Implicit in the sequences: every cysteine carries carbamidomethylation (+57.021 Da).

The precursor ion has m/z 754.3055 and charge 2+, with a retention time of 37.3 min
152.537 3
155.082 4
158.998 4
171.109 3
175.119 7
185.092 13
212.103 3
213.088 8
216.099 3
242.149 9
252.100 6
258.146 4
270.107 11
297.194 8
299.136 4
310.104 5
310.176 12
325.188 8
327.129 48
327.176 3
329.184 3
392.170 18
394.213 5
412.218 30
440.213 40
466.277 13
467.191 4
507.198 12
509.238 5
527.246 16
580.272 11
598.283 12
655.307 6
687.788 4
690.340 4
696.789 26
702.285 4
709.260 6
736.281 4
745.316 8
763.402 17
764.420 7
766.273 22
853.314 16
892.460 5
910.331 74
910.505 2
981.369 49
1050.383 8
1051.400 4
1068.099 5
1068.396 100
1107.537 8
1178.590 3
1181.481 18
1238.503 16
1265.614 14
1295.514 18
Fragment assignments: y1 = 175.119, y3 = 392.170, y4 = 507.198, y6 = 709.260, y7 = 766.273, y8 = 853.314, y9 = 910.331, y10 = 981.369, y11 = 1068.396, y12 = 1181.481, y13 = 1238.503, y14 = 1295.514, y15²⁺ = 696.789, b2 = 213.088, b3 = 270.107, b4 = 327.129, b5 = 440.213, b6 = 527.246, b7 = 598.283, b8 = 655.307, y11-H2O = 1050.383, y15-H2O²⁺ = 687.788, b3-H2O = 252.100, b6-H2O = 509.238, b7-H2O = 580.272, a2 = 185.092, a4 = 299.136, a5 = 412.218, internal-PG = 155.082, internal-PGG = 212.103, internal-SAG = 216.099, internal-GLS = 258.146, internal-PGGL = 325.188, internal-GLSA = 329.184
Candidates:
- DPGGLSAGSGSDDGCR (prob. 0.99)
PTMs: only the fixed ones; Elemental formula: C56H90N20O27S; Error: -2.7 ppm; Explained intensity: 80%; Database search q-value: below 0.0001; Order not shown by the fragments: S11-D12, G14-C15

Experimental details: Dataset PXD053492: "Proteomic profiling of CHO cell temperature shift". Source species: Cricetulus griseus. Enzyme: trypsin. Instrument: Orbitrap Eclipse; fragmentation: HCD.